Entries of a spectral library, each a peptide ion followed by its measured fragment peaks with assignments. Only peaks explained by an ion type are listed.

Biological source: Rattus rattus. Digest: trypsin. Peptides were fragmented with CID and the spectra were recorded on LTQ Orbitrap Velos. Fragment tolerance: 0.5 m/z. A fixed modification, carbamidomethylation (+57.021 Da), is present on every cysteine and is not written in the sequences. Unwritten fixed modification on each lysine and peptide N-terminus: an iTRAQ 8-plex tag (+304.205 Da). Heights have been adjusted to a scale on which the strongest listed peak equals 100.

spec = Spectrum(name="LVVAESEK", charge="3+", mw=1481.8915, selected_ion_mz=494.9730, peak_mz=[344.52, 409.05, 418.45, 434.46, 443.44, 451.44, 517.41, 518.40, 580.42, 581.46, 616.51, 617.51, 667.45, 668.46, 687.56, 816.62, 817.66], intensity=[13.8, 20.4, 13.5, 9.1, 11.9, 100.0, 45.5, 12.2, 26.9, 12.7, 42.4, 20.3, 28.8, 14.1, 19.3, 15.2, 9.9], assignment=["b4++", "b5++", "b1", "y5++", "b6-H2O++", "y1", "b2", "b2 isotope", "y2", "y2 isotope", "b3", "b3 isotope", "y3", "y3 isotope", "b4", "b5", "b5 isotope"])
Probability: 0.99

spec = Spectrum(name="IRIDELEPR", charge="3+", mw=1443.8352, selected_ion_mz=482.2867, peak_mz=[158.20, 175.12, 254.24, 255.22, 272.24, 287.75, 401.91, 418.48, 522.92, 557.44, 587.47, 643.28, 644.29, 758.39, 802.63, 871.56, 931.66, 1044.71], intensity=[2.4, 9.1, 3.9, 5.0, 63.8, 3.1, 43.6, 4.2, 19.9, 3.4, 100.0, 11.3, 4.2, 1.4, 2.6, 1.7, 1.6, 2.4], assignment=["y1-NH3", "y1", "y2-H2O", "y2-NH3", "y2", "b2++", "b4++", "b1", "b6++", "b2-NH3", "b7++", "y5", "y5 isotope", "y6", "b4", "y7", "b5", "b6"])
Probability: 0.99

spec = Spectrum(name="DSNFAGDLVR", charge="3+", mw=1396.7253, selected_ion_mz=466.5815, peak_mz=[175.22, 274.38, 315.99, 384.98, 387.42, 389.62, 420.42, 502.32, 503.34, 506.44, 559.32, 560.27, 562.85, 621.21, 622.20, 630.25, 631.21, 768.16, 769.13], intensity=[2.2, 4.7, 11.8, 65.2, 6.3, 12.9, 89.7, 8.8, 3.0, 4.0, 100.0, 24.3, 7.1, 34.6, 7.6, 47.2, 14.6, 24.2, 7.8], assignment=["y1", "y2", "y6++", "b4++", "y3", "y7++", "b5++ or b1", "y4", "y4 isotope", "b7++", "y5", "y5 isotope", "b8++", "b3", "b3 isotope", "y6", "y6 isotope", "b4", "b4 isotope"])
Probability: 0.99

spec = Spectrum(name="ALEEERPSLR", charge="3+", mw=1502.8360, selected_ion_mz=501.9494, peak_mz=[175.11, 314.84, 375.38, 376.34, 379.44, 444.04, 472.32, 473.30, 618.39, 665.60, 747.47, 748.44], intensity=[29.6, 32.7, 15.2, 69.6, 100.0, 45.0, 86.4, 22.5, 41.7, 14.3, 46.0, 14.4], assignment=["y1", "y5++", "y3", "b1", "y6++", "y7++", "y4", "y4 isotope", "b3", "b9++", "b4", "b4 isotope"])
Probability: 0.99

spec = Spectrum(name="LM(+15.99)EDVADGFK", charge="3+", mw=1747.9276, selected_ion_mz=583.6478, peak_mz=[421.34, 451.45, 452.41, 454.95, 481.41, 490.46, 538.92, 547.69, 598.28, 599.32, 649.91, 655.27, 656.28, 752.27, 770.24, 771.23, 809.16, 810.17, 841.20, 908.16, 909.15, 979.19], intensity=[5.2, 100.0, 15.5, 46.5, 5.9, 42.2, 4.7, 9.4, 33.3, 8.1, 18.0, 36.6, 9.9, 6.0, 23.8, 6.5, 34.0, 9.6, 11.8, 34.6, 13.9, 6.0], assignment=["y5++", "y1", "y1 isotope", "b5++", "b6-H2O++", "b6++", "b7-H2O++", "b7++", "y2", "y2 isotope", "b9++", "y3", "y3 isotope", "y4-H2O", "y4", "y4 isotope", "b4", "b4 isotope", "y5", "b5", "b5 isotope", "b6"])
Probability: 0.99